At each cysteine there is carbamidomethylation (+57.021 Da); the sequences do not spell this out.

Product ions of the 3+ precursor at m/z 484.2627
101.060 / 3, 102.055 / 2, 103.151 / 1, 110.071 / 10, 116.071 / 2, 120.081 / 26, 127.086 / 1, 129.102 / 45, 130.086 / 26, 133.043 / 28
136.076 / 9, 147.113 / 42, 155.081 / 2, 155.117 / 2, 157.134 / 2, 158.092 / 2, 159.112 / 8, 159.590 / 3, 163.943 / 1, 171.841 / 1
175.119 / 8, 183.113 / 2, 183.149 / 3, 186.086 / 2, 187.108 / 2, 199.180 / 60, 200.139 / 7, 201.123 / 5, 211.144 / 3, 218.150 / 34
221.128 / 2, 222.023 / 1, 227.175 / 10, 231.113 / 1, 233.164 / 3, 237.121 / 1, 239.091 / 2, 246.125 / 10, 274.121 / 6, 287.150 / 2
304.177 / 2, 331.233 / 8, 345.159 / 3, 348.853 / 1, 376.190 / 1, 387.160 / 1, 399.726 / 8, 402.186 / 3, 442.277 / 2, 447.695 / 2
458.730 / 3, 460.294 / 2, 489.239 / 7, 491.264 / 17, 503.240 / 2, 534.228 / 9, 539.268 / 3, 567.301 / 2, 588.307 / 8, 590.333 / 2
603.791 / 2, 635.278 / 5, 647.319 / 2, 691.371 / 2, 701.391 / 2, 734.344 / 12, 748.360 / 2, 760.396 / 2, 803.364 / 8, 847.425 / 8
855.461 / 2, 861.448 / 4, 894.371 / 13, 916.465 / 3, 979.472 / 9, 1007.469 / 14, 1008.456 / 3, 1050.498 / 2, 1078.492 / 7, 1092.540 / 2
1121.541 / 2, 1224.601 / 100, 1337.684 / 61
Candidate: LLFRDDTVCLAK, very high, 99%
Elemental formula: C64H107N17O19S
Calculated monoisotopic mass: 1449.7650 Da
Precursor error: +0.9 ppm
Explained intensity: 70%
Cleavages seen: 9 of 11
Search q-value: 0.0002
Protein match: Serotransferrin (TF, P02787)
Residues: 648-659
Measured neutral mass: 1449.766 Da
Assignments: {"147.113": "y1", "218.150": "y2", "331.233": "y3", "491.264": "y4", "590.333": "y5", "691.371": "y6", "539.268": "y9^2", "1224.601": "y10", "1337.684": "y11", "227.175": "b2", "760.396": "b6", "861.448": "b7", "129.102": "y1-H2O", "130.086": "y1-NH3", "200.139": "y2-H2O", "201.123": "y2-NH3", "603.791": "y10-H2O^2", "199.180": "a2", "246.125": "CL-CO internal", "274.121": "CL internal", "304.177": "FR internal", "345.159": "CLA internal", "387.160": "RDD internal", "534.228": "FRDD internal", "120.081": "imm. F", "133.043": "imm. C(cam)"}

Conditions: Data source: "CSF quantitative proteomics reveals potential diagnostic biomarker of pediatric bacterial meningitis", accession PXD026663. The sample derives from Homo sapiens. Sample conditions: material: cerebrospinal fluid. Cleavage enzyme: trypsin. Analysis was carried out on Q Exactive. Processing: isotope clusters collapsed and converted to charge 1; other peaks left as measured.